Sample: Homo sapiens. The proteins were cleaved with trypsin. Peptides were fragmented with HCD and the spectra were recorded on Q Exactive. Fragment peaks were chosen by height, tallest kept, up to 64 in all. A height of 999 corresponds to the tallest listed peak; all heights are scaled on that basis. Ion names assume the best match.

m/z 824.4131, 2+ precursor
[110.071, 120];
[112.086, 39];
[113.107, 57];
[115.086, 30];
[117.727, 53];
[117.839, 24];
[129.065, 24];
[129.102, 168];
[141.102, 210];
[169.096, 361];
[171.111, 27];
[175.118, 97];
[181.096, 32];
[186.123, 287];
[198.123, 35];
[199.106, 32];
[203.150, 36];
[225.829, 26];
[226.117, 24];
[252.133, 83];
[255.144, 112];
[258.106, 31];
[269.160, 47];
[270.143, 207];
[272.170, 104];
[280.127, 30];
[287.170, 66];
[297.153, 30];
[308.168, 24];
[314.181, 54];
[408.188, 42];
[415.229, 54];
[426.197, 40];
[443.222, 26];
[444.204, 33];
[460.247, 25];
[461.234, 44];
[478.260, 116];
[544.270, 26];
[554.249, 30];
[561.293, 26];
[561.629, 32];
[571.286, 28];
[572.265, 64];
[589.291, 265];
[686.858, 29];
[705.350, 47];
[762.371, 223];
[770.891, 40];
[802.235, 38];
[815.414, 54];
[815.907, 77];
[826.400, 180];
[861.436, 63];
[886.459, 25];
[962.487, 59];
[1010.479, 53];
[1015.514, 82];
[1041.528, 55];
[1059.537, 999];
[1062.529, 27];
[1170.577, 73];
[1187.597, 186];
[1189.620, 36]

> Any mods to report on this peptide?
Yes. What should be reported: carbamidomethylation on K4.

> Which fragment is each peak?
m/z 175.12: y1
m/z 272.17: y2
m/z 460.25: y4
m/z 705.35: y7
m/z 762.37: y8
m/z 861.44: y9
m/z 962.49: y10
m/z 1059.54: y11
m/z 1187.60: y12
m/z 686.86: y13^2+
m/z 461.23: b4
m/z 589.29: b5
m/z 886.46: b8
m/z 255.14: y2-NH3
m/z 1041.53: y11-H2O
m/z 258.11: b3-H2O
m/z 443.22: b4-H2O
m/z 444.20: b4-NH3
m/z 571.29: b5-H2O
m/z 572.27: b5-NH3
m/z 1170.58: b12-H2O
m/z 561.29: a5
m/z 815.41: parent-H2O^2+
m/z 815.91: parent-NH3^2+
m/z 171.11: int(PT-CO)
m/z 181.10: int(PT-H2O)
m/z 198.12: int(QP-CO)
m/z 199.11: int(PT)
m/z 226.12: int(QP)
m/z 269.16: int(TK[+57.0215]-H2O)
m/z 287.17: int(TK[+57.0215])
m/z 314.18: int(K[+57.0215]Q)
m/z 415.23: int(TK[+57.0215]Q)
m/z 112.09: imm R-NH3

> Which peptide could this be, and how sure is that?
SSTK[+57.0215]QPTVGGTSSTPR
Confidence: highly likely

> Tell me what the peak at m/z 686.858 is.
The peak at m/z 686.858 is assigned to y13^2+, which represents the last 13 residues (KQPTVGGTSSTPR), charge 2+.

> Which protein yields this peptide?
AT-rich interactive domain-containing protein 2 (ARID2, Q68CP9), residues 1713 to 1728.

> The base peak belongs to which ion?
Ion: y11. m/z: 1059.537. Corresponds to the last 11 residues (PTVGGTSSTPR), charge 1+.

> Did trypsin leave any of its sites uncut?
Zero missed sites.